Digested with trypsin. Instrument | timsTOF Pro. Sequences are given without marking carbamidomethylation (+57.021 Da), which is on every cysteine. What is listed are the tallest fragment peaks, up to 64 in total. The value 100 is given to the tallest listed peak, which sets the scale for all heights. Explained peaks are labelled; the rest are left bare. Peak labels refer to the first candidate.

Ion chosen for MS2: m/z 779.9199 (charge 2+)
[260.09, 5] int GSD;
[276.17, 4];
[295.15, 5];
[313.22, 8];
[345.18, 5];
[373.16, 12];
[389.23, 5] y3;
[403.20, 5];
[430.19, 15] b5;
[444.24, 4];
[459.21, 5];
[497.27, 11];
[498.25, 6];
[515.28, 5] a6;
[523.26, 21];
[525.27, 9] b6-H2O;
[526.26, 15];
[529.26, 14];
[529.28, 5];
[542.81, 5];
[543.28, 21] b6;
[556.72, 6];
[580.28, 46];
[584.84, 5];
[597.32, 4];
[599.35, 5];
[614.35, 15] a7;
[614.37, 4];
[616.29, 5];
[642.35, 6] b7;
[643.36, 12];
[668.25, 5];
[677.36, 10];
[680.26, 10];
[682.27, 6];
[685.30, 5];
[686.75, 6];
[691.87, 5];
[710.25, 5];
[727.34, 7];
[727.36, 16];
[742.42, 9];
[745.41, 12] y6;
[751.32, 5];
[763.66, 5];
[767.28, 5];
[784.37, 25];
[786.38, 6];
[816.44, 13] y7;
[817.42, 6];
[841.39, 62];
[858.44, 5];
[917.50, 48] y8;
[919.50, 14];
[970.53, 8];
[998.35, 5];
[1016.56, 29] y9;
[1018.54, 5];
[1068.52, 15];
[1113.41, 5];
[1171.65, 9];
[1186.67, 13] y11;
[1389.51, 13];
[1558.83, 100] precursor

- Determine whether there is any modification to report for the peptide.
  Modifications to report: none.

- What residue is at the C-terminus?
  Lysine, i.e. K.

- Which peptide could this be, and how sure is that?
  1) LGSDGLVTAENLELK, almost certain

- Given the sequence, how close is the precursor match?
  Calc. m/z 779.9198, error +0.2 ppm.

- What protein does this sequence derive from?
  Pectin or pectate lyase-like protein Polysaccharide lyase family 1 (Fjoh_4098, A5FCG0), residues 94 to 108.

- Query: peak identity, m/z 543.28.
  m/z 543.28: b6, the first 6 residues (LGSDGL), charge 1+.